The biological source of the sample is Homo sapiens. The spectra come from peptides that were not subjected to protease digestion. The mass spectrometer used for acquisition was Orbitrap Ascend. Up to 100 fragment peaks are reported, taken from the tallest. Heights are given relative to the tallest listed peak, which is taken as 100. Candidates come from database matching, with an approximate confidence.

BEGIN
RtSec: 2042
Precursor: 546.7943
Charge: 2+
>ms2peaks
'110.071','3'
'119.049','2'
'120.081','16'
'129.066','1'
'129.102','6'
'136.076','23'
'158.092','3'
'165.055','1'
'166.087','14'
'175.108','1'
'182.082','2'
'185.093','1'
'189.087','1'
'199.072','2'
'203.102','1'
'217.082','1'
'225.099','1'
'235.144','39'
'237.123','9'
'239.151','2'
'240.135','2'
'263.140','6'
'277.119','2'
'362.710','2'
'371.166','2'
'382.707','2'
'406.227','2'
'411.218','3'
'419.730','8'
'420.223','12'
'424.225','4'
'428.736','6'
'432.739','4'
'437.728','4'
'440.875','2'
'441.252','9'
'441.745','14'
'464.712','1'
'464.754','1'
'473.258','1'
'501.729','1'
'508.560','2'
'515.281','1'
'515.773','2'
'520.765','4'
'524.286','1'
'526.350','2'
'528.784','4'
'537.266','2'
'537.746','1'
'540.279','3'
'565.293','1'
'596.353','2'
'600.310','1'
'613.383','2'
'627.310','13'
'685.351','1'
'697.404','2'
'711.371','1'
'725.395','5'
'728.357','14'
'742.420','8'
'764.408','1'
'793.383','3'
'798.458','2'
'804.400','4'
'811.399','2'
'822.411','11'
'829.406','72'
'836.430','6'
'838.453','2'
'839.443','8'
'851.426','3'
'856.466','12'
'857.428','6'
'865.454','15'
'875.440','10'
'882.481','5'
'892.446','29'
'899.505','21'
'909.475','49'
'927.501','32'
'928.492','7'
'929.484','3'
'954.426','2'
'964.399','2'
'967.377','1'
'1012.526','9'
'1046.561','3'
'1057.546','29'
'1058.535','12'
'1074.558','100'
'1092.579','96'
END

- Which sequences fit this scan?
  QKRLSENAF (confidence 0.99)

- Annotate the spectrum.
  immonium F at 120.081, y1 at 166.087, y2 at 237.123, b2-H2O at 239.151, b2-NH3 at 240.135, b6-H2O²⁺ at 362.710, b7-H2O²⁺ at 419.730, b7-NH3²⁺ at 420.223, b7²⁺ at 428.736, b4 at 526.350, b5-NH3 at 596.353, b5 at 613.383, b6-NH3 at 725.395, b6 at 742.420, y7 at 836.430, b7-H2O at 838.453, b7-NH3 at 839.443, b7 at 856.466, a8 at 899.505, b8 at 927.501, parent at 1092.579
Probably co-isolated: YVTTSTRTY [z=2] - y1 at 182.082, b2 at 263.140, y4 at 540.279, y5 at 627.310, y6 at 728.357, y7 at 829.406